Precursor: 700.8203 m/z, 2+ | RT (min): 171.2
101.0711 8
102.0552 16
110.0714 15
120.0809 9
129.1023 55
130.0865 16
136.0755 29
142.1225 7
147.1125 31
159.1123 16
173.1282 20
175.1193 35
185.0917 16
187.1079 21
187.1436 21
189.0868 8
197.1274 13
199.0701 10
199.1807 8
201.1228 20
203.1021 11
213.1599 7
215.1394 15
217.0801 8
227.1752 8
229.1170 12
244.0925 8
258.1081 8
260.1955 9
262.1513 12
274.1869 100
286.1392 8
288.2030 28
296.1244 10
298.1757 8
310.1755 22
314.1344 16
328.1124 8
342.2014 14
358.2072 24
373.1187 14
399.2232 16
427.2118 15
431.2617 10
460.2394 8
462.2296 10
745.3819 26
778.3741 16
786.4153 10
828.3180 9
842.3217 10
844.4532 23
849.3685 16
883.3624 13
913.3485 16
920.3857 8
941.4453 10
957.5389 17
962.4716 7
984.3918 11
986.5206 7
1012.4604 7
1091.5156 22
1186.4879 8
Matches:
1. ITTTAAC(cm)M(ox)MDLR | tentative, 45%
2. ITTTAAC(cm)MM(ox)DLR | tentative, 45%
Peak identities under the best match:
101.0711 8 unassigned
102.0552 16 unassigned
110.0714 15 unassigned
120.0809 9 unassigned
129.1023 55 unassigned
130.0865 16 unassigned
136.0755 29 unassigned
142.1225 7 unassigned
147.1125 31 unassigned
159.1123 16 unassigned
173.1282 20 unassigned
175.1193 35 y1
185.0917 16 unassigned
187.1079 21 unassigned
187.1436 21 a2
189.0868 8 unassigned
197.1274 13 b2-H2O
199.0701 10 unassigned
199.1807 8 unassigned
201.1228 20 unassigned
203.1021 11 unassigned
213.1599 7 unassigned
215.1394 15 b2
217.0801 8 unassigned
227.1752 8 unassigned
229.1170 12 unassigned
244.0925 8 unassigned
258.1081 8 unassigned
260.1955 9 unassigned
262.1513 12 unassigned
274.1869 100 unassigned
286.1392 8 unassigned
288.2030 28 y2
296.1244 10 unassigned
298.1757 8 b3-H2O
310.1755 22 unassigned
314.1344 16 unassigned
328.1124 8 unassigned
342.2014 14 unassigned
358.2072 24 unassigned
373.1187 14 unassigned
399.2232 16 b4-H2O
427.2118 15 unassigned
431.2617 10 unassigned
460.2394 8 unassigned
462.2296 10 unassigned
745.3819 26 unassigned
778.3741 16 unassigned
786.4153 10 unassigned
828.3180 9 unassigned
842.3217 10 y6
844.4532 23 unassigned
849.3685 16 unassigned
883.3624 13 unassigned
913.3485 16 y7
920.3857 8 unassigned
941.4453 10 unassigned
957.5389 17 unassigned
962.4716 7 unassigned
984.3918 11 y8
986.5206 7 unassigned
1012.4604 7 unassigned
1091.5156 22 unassigned
1186.4879 8 y10

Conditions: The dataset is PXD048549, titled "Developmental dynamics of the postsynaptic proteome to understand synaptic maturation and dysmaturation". Organisms in this study: Callithrix jacchus and Mus musculus. Sample details: health: normal; time: adult; extract: postsynaptic density fraction. enzyme=trypsin. Spectra were recorded on Q Exactive HF-X using HCD fragmentation.